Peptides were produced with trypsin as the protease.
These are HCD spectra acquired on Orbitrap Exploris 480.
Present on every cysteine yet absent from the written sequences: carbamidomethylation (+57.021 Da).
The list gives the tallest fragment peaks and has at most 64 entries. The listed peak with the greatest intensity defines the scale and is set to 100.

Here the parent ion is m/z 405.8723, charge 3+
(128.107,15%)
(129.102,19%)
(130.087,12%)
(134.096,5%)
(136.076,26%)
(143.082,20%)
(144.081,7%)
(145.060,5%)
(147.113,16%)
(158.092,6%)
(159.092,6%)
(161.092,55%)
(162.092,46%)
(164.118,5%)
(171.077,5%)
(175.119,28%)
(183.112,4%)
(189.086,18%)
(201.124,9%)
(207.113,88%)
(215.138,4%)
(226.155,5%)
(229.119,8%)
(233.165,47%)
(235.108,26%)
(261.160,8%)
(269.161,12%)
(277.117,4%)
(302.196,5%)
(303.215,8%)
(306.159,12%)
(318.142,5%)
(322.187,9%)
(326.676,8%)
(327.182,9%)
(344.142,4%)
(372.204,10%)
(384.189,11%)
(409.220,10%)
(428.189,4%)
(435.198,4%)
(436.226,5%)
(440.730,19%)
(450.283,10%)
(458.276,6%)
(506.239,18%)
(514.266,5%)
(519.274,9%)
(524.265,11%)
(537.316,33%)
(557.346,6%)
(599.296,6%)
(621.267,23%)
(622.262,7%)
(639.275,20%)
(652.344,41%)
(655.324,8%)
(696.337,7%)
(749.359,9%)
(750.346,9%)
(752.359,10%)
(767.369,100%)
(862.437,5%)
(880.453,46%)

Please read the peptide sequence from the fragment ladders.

In neutral form, the 3+ precursor at m/z 405.8723 has a mass of 1214.595 Da.

We read the y series from the C-terminus, starting from water plus a proton (19.018):
y1 147.113: +128.095 = K
y2 303.215: +156.102 = R
y3 450.283: +147.068 = F
y4 537.316: +87.033 = S
y5 652.344: +115.028 = D
y6 767.369: +115.025 = D
y7 880.453: +113.084 = L/I
The gap from the last y ion to the whole peptide (MH+) is 335.15, which corresponds to a gap, left open

Sequence with mass gaps: [gap 335.15]LDDSFRK. Any L could be I.

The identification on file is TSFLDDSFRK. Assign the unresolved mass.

- TSF: calculated 335.148, observed 335.15
Whole peptide: calculated 1214.593 Da, measured 1214.595.

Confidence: 99%
Fragment annotation: y1 = 147.113; y2 = 303.215; y3 = 450.283; y4 = 537.316; y4++ = 269.161; y5 = 652.344; y5++ = 326.676; y6 = 767.369; y6++ = 384.189; y7 = 880.453; y7++ = 440.730; y8++ = 514.266; b2 = 189.086; y1-H2O = 129.102; y1-NH3 = 130.087; y6-H2O = 749.359; y6-NH3 = 750.346; y7-H2O = 862.437; b2-H2O = 171.077; b3-H2O = 318.142; a2 = 161.092; int. LD-CO = 201.124; int. SF-CO = 207.113; int. LD = 229.119; int. FL-CO = 233.165; int. SF = 235.108; int. FL = 261.160; int. DSFR = 506.239